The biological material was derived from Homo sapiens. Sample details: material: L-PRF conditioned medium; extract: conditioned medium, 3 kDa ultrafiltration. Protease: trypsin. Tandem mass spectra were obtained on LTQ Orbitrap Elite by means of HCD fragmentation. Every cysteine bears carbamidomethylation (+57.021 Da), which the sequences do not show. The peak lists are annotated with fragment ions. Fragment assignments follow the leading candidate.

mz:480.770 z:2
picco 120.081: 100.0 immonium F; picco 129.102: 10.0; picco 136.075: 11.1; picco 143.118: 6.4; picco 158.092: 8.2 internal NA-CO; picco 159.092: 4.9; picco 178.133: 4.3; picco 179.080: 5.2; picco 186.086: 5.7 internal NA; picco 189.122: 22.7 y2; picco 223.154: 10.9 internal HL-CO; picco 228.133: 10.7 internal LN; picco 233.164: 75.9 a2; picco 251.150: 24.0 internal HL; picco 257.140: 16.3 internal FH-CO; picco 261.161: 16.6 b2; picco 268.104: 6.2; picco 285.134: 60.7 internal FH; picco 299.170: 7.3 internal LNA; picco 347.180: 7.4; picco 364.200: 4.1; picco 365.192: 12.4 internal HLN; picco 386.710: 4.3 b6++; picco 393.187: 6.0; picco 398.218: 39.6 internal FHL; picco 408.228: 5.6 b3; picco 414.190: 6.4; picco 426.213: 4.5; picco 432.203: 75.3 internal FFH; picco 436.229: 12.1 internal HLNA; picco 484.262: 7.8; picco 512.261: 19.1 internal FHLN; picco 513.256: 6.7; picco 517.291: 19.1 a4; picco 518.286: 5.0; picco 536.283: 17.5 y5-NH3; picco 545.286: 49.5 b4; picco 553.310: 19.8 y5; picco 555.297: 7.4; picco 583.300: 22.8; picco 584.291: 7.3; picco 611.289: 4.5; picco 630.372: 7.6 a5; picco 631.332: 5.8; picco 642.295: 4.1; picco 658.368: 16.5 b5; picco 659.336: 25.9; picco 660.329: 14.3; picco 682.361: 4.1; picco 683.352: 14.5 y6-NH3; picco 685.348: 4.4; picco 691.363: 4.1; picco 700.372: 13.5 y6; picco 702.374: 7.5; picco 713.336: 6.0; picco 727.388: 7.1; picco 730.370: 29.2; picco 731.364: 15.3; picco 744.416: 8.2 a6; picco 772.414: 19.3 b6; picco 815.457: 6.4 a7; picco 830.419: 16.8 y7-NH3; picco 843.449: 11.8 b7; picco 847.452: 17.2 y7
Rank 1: IFFHLNAV (prob. 0.99)
Modifications: none | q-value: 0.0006 | Neutral mass: 959.525 Da | Cleavage: one end was not made by the enzyme | Residues whose order the peaks leave open: none